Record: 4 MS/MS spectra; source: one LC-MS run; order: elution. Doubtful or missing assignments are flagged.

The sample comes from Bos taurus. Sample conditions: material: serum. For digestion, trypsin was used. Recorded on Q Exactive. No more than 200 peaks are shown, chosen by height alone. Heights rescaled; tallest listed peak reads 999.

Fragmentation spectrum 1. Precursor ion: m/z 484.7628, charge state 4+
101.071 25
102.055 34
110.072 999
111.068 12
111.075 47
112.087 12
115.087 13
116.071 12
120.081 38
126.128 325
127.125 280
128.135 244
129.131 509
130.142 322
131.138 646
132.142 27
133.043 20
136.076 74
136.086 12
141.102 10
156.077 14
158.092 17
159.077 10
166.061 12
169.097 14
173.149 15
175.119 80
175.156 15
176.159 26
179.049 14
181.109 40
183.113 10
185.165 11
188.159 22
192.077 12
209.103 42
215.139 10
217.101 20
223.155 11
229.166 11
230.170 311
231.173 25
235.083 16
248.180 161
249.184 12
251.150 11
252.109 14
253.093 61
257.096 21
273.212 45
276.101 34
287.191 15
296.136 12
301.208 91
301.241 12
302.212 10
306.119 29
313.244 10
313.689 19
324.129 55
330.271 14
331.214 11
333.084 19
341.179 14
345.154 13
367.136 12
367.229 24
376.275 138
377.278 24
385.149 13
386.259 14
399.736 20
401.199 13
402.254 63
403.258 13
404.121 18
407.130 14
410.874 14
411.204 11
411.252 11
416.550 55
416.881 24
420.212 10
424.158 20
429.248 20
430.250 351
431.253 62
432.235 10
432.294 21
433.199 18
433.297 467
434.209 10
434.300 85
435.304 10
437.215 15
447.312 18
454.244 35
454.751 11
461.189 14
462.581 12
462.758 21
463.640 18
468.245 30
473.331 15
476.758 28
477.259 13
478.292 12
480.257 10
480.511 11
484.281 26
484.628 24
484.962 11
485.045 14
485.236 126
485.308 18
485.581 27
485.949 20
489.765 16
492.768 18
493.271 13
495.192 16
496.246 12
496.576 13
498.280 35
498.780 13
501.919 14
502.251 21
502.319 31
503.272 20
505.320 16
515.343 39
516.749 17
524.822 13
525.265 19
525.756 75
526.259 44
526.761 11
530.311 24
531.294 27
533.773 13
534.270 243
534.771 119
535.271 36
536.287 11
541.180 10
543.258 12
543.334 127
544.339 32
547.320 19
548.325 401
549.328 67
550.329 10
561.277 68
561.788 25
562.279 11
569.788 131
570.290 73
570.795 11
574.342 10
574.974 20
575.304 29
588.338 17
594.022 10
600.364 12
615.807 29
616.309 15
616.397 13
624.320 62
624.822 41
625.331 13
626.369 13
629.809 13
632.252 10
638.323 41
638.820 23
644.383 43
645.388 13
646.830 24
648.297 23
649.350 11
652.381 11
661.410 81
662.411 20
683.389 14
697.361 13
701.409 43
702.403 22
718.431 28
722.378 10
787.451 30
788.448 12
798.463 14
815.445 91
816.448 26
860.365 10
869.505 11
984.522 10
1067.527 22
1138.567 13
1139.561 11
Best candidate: [TMT6plex]-AEITGNHDAHLN[Deamidated]GK[TMT6plex]
Match confidence: near certain, 99%
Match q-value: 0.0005
Interpreted peaks:
mz,ion
376.275,y1 +K[TMT6plex]
433.297,y2 +G
548.325,y3 +N[Deamidated]
661.410,y4 +L
798.463,y5 +H
399.736,y5++
869.505,y6 +A
984.522,y7 +D
492.768,y7++
646.830,y10++ +GNH
697.361,y11++ +T
301.208,b1 +[TMT6plex]-A
430.250,b2 +E
543.334,b3 +I
644.383,b4 +T
701.409,b5 +G
815.445,b6 +N
476.758,b7++ +H
1067.527,b8 +D
534.270,b8++
1138.567,b9 +A
569.788,b9++
638.323,b10++ +H
501.919,b12+++ +LN[Deamidated]
530.311,y3-H2O
531.294,y3-NH3
626.369,b4-H2O
683.389,b5-H2O
468.245,b7-NH3++
525.265,b8-H2O++
525.756,b8-NH3++
561.277,b9-NH3++
629.809,b10-NH3++
273.212,a1
402.254,a2
515.343,a3
787.451,a6
480.257,prec-H2O++++
480.511,prec-NH3++++
159.077,int(TG)
181.109,int(AH-CO)
209.103,int(AH)
215.139,int(IT)
223.155,int(HL-CO)
251.150,int(HL)
252.109,int(NH)
253.093,int(HD)
324.129,int(HDA)
367.136,int(NHD)
424.158,int(GNHD)
437.215,int(DAHL)
461.189,int(HDAH)
102.055,immonium E
110.072,immonium H
230.170,tag ion
126.128,reporter ion
127.125,reporter ion
128.135,reporter ion
129.131,reporter ion
130.142,reporter ion
131.138,reporter ion
111.075,immonium H 13C
132.142,reporter ion 13C
231.173,tag ion 13C
302.212,b1 13C
377.278,y1 13C
403.258,a2 13C
431.253,b2 13C
434.300,y2 13C
435.304,y2 13C2
477.259,b7++ 13C
493.271,y7++ 13C
502.251,b12+++ 13C
526.259,b8-NH3++ 13C
526.761,b8-NH3++ 13C2
534.771,b8++ 13C
535.271,b8++ 13C2
544.339,b3 13C
549.328,y3 13C
550.329,y3 13C2
570.290,b9++ 13C
570.795,b9++ 13C2
638.820,b10++ 13C
645.388,b4 13C
662.411,y4 13C
788.448,a6 13C
816.448,b6 13C
1139.561,b9 13C

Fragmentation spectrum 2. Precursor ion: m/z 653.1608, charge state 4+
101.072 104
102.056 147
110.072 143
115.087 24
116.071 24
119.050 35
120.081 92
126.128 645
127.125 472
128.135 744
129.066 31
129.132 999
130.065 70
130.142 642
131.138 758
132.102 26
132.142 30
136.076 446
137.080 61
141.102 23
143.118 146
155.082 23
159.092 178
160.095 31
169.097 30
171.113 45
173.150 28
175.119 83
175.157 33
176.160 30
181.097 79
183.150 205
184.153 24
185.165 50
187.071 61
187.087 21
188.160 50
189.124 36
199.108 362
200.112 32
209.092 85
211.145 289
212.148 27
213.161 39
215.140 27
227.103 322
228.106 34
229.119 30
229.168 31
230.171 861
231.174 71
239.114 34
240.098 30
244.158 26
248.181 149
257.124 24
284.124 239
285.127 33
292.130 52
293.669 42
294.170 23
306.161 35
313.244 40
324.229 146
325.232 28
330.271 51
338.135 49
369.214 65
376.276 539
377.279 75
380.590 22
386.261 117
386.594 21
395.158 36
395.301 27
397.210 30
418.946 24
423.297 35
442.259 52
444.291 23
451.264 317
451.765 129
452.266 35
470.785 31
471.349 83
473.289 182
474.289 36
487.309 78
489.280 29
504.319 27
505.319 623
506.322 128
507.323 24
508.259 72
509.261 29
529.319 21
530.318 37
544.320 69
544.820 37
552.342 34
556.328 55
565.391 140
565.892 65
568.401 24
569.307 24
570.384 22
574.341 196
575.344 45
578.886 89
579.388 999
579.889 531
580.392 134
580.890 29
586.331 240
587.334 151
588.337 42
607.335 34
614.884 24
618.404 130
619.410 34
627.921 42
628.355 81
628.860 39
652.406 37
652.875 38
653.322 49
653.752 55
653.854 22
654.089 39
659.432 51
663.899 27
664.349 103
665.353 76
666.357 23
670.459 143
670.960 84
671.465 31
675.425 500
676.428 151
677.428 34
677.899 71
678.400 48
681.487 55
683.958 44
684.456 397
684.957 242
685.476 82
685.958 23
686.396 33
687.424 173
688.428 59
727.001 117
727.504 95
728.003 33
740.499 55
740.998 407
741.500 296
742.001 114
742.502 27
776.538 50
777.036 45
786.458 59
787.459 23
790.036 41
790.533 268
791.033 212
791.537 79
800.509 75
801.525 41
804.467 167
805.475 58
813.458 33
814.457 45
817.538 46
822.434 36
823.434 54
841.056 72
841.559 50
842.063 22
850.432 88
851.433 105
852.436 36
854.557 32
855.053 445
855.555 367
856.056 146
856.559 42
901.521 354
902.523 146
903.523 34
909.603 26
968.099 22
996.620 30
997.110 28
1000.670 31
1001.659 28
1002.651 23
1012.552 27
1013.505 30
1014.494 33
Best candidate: [TMT6plex]-KDTIIK[TMT6plex]PLLVEPEGLEK[TMT6plex]
Match confidence: toss-up, 50%
Runners-up: K[TMT6plex]DTIIK[TMT6plex]PLLVEPEGLEK[TMT6plex] - toss-up, 50%
Positional isomers that this scan does not fully resolve.
Interpreted peaks under the best match:
mz,ion
376.276,y1 +K[TMT6plex]
505.319,y2 +E
618.404,y3 +L
675.425,y4 +G
804.467,y5 +E
901.521,y6 +P
451.264,y6++
473.289,b2 +[TMT6plex]-KD
574.341,b3 +T
687.424,b4 +I
800.509,b5 +I
579.388,b6++ +K[TMT6plex]
418.946,b7+++ +P
684.456,b8++ +L
740.998,b9++ +L
790.533,b10++ +V
855.053,b11++ +E
968.099,b13++ +PE
996.620,b14++ +G
487.309,y2-H2O
244.158,y2-H2O++
786.458,y5-H2O
442.259,y6-H2O++
1012.552,y7-H2O
556.328,b3-H2O
570.384,b6-H2O++
330.271,a1
659.432,a4
143.118,int(GL-CO)
171.113,int(GL)
183.150,int(PL-CO)
185.165,int(LV-CO)
187.071,int(EG)
199.108,int(EP-CO)
209.092,int(EP-H2O)
211.145,int(PL)
213.161,int(LV)
215.140,int(TI)
227.103,int(EP)
229.119,int(VE)
284.124,int(PEG)
324.229,int(PLL)
397.210,int(PEGL)
423.297,int(PLLV)
471.349,int(IK[TMT6plex])
552.342,int(PLLVE)
568.401,int(IK[TMT6plex]P)
681.487,int(IIK[TMT6plex]P)
102.056,immonium E
230.171,tag ion
126.128,reporter ion
127.125,reporter ion
128.135,reporter ion
129.132,reporter ion
130.142,reporter ion
131.138,reporter ion
132.142,reporter ion 13C
184.153,int(PL-CO) 13C
200.112,int(EP-CO) 13C
212.148,int(PL) 13C
228.106,int(EP) 13C
231.174,tag ion 13C
285.127,int(PEG) 13C
325.232,int(PLL) 13C
377.279,y1 13C
451.765,y6++ 13C
452.266,y6++ 13C2
474.289,b2 13C
506.322,y2 13C
507.323,y2 13C2
575.344,b3 13C
579.889,b6++ 13C
580.392,b6++ 13C2
580.890,b6++ 13C3
619.410,y3 13C
676.428,y4 13C
677.428,y4 13C2
684.957,b8++ 13C
688.428,b4 13C
741.500,b9++ 13C
742.001,b9++ 13C2
742.502,b9++ 13C3
787.459,y5-H2O 13C
791.033,b10++ 13C
791.537,b10++ 13C2
805.475,y5 13C
855.555,b11++ 13C
856.056,b11++ 13C2
856.559,b11++ 13C3
902.523,y6 13C
903.523,y6 13C2

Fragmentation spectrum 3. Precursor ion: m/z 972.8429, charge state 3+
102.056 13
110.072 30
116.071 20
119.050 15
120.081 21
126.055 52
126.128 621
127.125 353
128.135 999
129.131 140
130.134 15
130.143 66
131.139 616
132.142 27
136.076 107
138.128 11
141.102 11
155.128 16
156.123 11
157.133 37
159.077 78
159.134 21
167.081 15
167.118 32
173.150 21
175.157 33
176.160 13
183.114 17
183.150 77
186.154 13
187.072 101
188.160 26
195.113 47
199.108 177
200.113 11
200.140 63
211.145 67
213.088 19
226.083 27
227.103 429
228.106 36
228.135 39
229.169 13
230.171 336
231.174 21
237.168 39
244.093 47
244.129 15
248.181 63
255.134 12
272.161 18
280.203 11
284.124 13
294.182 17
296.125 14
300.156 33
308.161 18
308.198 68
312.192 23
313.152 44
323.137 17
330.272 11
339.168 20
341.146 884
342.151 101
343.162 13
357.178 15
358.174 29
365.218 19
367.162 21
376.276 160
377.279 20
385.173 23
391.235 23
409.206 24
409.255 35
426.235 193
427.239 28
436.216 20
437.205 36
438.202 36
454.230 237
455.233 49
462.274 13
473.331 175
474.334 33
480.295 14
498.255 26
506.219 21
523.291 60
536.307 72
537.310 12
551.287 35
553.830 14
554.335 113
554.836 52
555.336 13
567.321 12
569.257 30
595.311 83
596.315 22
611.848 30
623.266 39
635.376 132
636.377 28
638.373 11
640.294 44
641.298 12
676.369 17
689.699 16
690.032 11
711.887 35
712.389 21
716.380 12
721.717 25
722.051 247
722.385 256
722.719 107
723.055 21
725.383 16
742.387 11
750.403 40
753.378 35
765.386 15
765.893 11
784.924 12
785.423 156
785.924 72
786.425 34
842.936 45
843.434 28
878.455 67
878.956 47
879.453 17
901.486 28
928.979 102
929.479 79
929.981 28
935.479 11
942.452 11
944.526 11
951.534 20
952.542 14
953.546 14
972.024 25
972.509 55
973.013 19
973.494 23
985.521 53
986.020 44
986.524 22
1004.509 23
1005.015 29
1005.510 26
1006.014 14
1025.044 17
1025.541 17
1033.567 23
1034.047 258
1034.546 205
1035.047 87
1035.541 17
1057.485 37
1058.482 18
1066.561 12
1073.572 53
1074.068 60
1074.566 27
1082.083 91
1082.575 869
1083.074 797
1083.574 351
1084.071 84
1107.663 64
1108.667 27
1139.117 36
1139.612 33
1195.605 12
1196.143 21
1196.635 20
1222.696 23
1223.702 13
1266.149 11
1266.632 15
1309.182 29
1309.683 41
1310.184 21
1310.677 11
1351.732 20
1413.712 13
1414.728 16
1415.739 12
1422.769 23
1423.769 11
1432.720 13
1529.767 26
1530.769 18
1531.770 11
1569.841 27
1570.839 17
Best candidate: DAIPENLPPLTADFAEDK[TMT6plex]DVC[Carbamidomethyl]K[TMT6plex]
Match confidence: near certain, 99%
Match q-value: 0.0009
Interpreted peaks:
mz,ion
376.276,y1 +K[TMT6plex]
536.307,y2 +C[Carbamidomethyl]
635.376,y3 +V
750.403,y4 +D
1107.663,y5 +K[TMT6plex]
554.335,y5++
1222.696,y6 +D
611.848,y6++
1351.732,y7 +E
676.369,y7++
1422.769,y8 +A
711.887,y8++
1569.841,y9 +F
785.423,y9++
842.936,y10++ +D
878.455,y11++ +A
928.979,y12++ +T
985.521,y13++ +L
1034.047,y14++ +P
1082.575,y15++ +P
1139.117,y16++ +L
1196.143,y17++ +N
1309.182,y19++ +PE
187.072,b2 +DA
300.156,b3 +I
640.294,b6 +PEN
753.378,b7 +L
1025.044,y14-H2O++
1073.572,y15-H2O++
623.266,b6-NH3
159.077,a2
272.161,a3
725.383,a7
294.182,int(PLT-H2O)
308.198,int(LPP)
312.192,int(PLT)
323.137,int(PEN-H2O)
339.168,int(ENL-H2O)
341.146,int(PEN)
357.178,int(ENL)
454.230,int(IPEN)
498.255,int(PLTAD)
551.287,int(PENLP)
595.311,int(PPLTAD)
102.056,immonium E
120.081,immonium F
230.171,tag ion
126.128,reporter ion
127.125,reporter ion
128.135,reporter ion
129.131,reporter ion
130.134,reporter ion
130.143,reporter ion
131.139,reporter ion
132.142,reporter ion 13C
231.174,tag ion 13C
342.151,int(PEN) 13C
377.279,y1 13C
455.233,int(IPEN) 13C
537.310,y2 13C
554.836,y5++ 13C
555.336,y5++ 13C2
596.315,int(PPLTAD) 13C
636.377,y3 13C
641.298,b6 13C
712.389,y8++ 13C
785.924,y9++ 13C
786.425,y9++ 13C2
843.434,y10++ 13C
878.956,y11++ 13C
879.453,y11++ 13C2
929.479,y12++ 13C
929.981,y12++ 13C2
986.020,y13++ 13C
986.524,y13++ 13C2
1025.541,y14-H2O++ 13C
1034.546,y14++ 13C
1035.047,y14++ 13C2
1035.541,y14++ 13C3
1074.068,y15-H2O++ 13C
1074.566,y15-H2O++ 13C2
1083.074,y15++ 13C
1083.574,y15++ 13C2
1084.071,y15++ 13C3
1108.667,y5 13C
1139.612,y16++ 13C
1196.635,y17++ 13C
1223.702,y6 13C
1309.683,y19++ 13C
1310.184,y19++ 13C2
1310.677,y19++ 13C3
1423.769,y8 13C
1570.839,y9 13C

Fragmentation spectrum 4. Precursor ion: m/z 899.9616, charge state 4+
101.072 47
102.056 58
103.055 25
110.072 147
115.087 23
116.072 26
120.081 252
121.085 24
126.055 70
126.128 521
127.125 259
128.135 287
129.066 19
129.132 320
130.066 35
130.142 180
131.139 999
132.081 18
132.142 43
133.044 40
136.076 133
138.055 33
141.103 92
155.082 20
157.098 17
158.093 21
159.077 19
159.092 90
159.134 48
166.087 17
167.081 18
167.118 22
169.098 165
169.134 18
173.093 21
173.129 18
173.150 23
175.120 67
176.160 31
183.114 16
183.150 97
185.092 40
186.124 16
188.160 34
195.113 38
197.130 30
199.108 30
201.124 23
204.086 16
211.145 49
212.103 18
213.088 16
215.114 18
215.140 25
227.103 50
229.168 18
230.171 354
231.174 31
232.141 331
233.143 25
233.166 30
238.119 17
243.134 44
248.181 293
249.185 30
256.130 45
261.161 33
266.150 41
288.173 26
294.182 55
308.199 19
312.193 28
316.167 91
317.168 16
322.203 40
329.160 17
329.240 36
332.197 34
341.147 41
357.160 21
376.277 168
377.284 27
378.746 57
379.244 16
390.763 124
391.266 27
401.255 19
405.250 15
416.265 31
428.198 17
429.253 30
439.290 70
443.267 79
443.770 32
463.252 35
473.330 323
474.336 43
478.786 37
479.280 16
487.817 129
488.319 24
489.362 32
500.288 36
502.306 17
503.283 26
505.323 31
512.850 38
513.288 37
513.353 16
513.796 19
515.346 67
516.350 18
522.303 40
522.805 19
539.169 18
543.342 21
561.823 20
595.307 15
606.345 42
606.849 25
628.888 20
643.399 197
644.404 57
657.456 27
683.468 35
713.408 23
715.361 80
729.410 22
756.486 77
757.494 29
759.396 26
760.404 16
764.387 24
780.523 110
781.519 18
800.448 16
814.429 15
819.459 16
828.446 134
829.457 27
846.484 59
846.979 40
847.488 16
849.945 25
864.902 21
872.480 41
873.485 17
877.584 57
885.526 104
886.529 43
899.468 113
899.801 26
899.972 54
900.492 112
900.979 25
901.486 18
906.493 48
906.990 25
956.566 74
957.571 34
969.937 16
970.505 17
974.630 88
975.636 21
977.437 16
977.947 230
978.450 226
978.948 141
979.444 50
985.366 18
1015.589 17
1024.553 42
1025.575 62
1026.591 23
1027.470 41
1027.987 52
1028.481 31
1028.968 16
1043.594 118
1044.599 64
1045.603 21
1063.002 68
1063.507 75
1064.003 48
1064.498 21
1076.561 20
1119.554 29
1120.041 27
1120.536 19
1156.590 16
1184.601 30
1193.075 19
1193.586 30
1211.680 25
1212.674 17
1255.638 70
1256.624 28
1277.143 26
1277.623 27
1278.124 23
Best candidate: [TMT6plex]-VSVQLEASPAFLAVPEK[TMT6plex]EQETYCICGNGR
Match confidence: very likely, 90%
Interpreted peaks:
mz,ion
175.120,y1 +R
232.141,y2 +G
1027.987,y16++
1120.041,y18++ +LA
1277.623,y21++ +PAF
329.240,b1 +[TMT6plex]-V
416.265,b2 +S
515.346,b3 +V
643.399,b4 +Q
756.486,b5 +L
885.526,b6 +E
956.566,b7 +A
1043.594,b8 +S
1211.680,b10 +PA
158.093,y1-NH3
215.114,y2-NH3
329.160,y3-NH3
969.937,y15-NH3++
1184.601,y19-H2O++
1025.575,b8-H2O
899.972,prec++++
238.119,int(ASP-H2O)
256.130,int(ASP)
316.167,int(PAF)
332.197,int(AFL)
429.253,int(PAFL)
500.288,int(PAFLA)
713.408,int(PEK[TMT6plex]E)
970.505,int(PEK[TMT6plex]EQE)
101.072,immonium Q
102.056,immonium E
120.081,immonium F
136.076,immonium Y
230.171,tag ion
126.128,reporter ion
127.125,reporter ion
128.135,reporter ion
129.132,reporter ion
130.142,reporter ion
131.139,reporter ion
121.085,immonium F 13C
132.142,reporter ion 13C
231.174,tag ion 13C
233.143,y2 13C
317.168,int(PAF) 13C
516.350,b3 13C
644.404,b4 13C
757.494,b5 13C
886.529,b6 13C
957.571,b7 13C
1028.481,y16++ 13C
1044.599,b8 13C
1045.603,b8 13C2
1120.536,y18++ 13C
1212.674,b10 13C
1278.124,y21++ 13C